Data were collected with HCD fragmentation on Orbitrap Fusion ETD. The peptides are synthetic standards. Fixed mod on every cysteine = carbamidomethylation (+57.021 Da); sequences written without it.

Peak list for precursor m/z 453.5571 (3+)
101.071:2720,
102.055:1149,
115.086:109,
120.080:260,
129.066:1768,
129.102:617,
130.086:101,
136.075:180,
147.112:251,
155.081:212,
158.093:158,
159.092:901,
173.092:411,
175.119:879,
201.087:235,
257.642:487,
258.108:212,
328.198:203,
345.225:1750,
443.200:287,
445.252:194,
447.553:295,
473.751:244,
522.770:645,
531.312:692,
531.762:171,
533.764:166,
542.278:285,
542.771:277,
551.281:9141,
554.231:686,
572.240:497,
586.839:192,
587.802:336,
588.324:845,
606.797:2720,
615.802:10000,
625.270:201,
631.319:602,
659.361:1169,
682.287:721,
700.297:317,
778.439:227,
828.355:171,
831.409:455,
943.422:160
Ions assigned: a2 at 101.07, Imm-E at 102.06, b2 at 129.07, y1-NH3 at 158.09, Imm-W at 159.09, int AE-CO at 173.09, y1 at 175.12, int AE at 201.09, y4-NH3(2+) at 257.64, b3 at 258.11, y3-NH3 at 328.20, y3 at 345.23, parent-H2O(3+) at 447.55, y10(2+) at 522.77, y11-H2O(2+) at 542.28, y11-NH3(2+) at 542.77, y11(2+) at 551.28, y5 at 588.32, y12-H2O(2+) at 606.80, y12(2+) at 615.80, y6 at 659.36, b8-H2O at 682.29, b8 at 700.30, b10 at 828.36, y8 at 831.41
Best candidate: GAEGGRGDAGWGLR - secure, 99%
Chemical formula: C56H87N21O19
Monoisotopic mass: 1357.6487 Da
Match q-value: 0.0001
Neutral mass: 1357.649 Da
Residues the ladder does not order: G1-A2, G5-R6, G7-D8, G12-L13